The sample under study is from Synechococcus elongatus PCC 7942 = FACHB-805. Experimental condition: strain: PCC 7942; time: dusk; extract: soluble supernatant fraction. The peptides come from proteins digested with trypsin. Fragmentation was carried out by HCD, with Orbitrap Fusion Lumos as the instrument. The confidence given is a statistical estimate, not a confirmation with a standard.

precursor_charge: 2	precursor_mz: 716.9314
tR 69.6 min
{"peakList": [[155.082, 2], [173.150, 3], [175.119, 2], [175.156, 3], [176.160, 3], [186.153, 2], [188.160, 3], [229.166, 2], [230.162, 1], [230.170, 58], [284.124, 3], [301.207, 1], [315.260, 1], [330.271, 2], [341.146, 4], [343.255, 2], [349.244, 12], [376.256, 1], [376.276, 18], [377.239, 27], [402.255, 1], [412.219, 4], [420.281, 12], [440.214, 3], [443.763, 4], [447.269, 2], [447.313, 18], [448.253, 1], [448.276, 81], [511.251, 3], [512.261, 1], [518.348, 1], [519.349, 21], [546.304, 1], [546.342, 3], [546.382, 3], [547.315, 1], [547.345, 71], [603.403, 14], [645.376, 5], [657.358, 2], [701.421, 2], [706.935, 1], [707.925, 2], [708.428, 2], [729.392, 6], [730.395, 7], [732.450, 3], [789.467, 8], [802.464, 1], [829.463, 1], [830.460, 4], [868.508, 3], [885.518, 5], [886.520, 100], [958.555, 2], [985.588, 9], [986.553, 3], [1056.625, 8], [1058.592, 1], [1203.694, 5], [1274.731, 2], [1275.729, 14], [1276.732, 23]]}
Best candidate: [+229.1629]-FAVPGEGVAK[+229.1629] 99%
Mods: a TMT 6/10/11-plex tag on the N-terminus and a TMT 6/10/11-plex tag on K10 | Elemental formula: C61[13C]8H111N13[15N]2O17 | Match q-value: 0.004 | Taxon: Synechococcus elongatus | Observed mass: 1431.848 Da | Termini: one end was not made by the enzyme | Stretches of unproven order: none
Ions assigned:
ion	m/z
internal-PG	155.082
whole tag	230.170
internal-PGE	284.124
internal-PGEG	341.146
a1	349.244
y1	376.276
b1	377.239
a2	420.281
internal-PGEGV	440.214
y7²⁺	443.763
y2	447.313
b2	448.276
internal-PGEGVA	511.251
internal-PGEGVA iso1	512.261
a3	519.349
y3	546.382
b3	547.345
y4	603.403
b5	701.421
precursor-H2O²⁺	707.925
precursor-H2O²⁺ iso1	708.428
y5	732.450
y6	789.467
a6	802.464
b6	830.460
y7-H2O	868.508
y7	886.520
a8	958.555
y8	985.588
b8	986.553
y9	1056.625